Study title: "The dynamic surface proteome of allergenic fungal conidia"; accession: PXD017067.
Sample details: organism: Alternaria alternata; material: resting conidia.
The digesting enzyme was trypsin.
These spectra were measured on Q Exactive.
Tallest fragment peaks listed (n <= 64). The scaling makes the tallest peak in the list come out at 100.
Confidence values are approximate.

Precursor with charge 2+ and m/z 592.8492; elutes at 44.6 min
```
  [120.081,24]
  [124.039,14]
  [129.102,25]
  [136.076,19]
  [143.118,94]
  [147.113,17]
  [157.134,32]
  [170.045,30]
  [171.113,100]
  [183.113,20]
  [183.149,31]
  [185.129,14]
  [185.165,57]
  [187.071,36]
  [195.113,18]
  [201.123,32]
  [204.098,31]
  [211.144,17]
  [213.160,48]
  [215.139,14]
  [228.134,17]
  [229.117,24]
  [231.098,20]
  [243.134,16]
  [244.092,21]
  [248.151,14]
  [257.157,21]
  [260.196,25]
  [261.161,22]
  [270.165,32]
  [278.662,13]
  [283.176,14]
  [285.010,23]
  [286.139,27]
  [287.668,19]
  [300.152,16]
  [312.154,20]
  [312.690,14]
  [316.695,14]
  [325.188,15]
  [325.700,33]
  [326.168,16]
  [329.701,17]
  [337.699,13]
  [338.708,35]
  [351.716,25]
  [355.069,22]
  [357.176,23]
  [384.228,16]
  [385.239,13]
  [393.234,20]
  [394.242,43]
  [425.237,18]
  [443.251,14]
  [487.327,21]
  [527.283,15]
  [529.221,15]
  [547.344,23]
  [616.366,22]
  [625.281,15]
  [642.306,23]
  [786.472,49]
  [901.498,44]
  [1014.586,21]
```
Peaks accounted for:
- b2, 171.113
- a2, 143.118
- y7, 786.472
- y8, 901.498
- int LDG, 286.139
- y1-H2O, 129.102
- y2, 260.196
- int LEN, 357.176
- y5, 616.366
- y9, 1014.586
- y4, 487.327
- y1, 147.113
Best candidate: VALDGLENILK
How sure: 0.75
Lower-ranked matches: VALDGIENILK [0.25]
The sequence fits with Ile and with Leu.
Measured neutral mass: 1183.684 Da